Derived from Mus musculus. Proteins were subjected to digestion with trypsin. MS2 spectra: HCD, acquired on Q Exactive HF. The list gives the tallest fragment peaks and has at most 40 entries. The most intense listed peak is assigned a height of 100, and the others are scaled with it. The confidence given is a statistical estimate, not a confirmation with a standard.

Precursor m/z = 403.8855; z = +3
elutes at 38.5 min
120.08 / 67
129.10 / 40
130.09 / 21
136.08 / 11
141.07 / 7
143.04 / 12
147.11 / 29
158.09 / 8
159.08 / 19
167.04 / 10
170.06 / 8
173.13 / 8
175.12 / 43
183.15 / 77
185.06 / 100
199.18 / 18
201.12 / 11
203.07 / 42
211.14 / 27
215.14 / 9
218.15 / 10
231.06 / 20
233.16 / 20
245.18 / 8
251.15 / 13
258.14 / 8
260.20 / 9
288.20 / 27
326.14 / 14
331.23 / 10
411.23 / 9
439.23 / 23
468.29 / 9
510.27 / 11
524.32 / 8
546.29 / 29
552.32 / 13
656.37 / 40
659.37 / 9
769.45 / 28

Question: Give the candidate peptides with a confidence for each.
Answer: DDPIISTHLAK
Assignment confidence: almost certain, 99%
Alternative assignments: n/a

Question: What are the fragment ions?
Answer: y1-H2O (129.10), y1-NH3 (130.09), y1 (147.11), y2-NH3 (201.12), a2 (203.07), y2 (218.15), b2 (231.06), int(STH) (326.14), y3 (331.23), int(ISTH) (439.23), y4 (468.29), y5-NH3 (552.32), y6 (656.37), y7 (769.45)

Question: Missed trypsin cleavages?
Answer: There are none.

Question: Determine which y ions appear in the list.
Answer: y1, y2, y3, y4, y6 and y7.

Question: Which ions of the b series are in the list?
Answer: b2.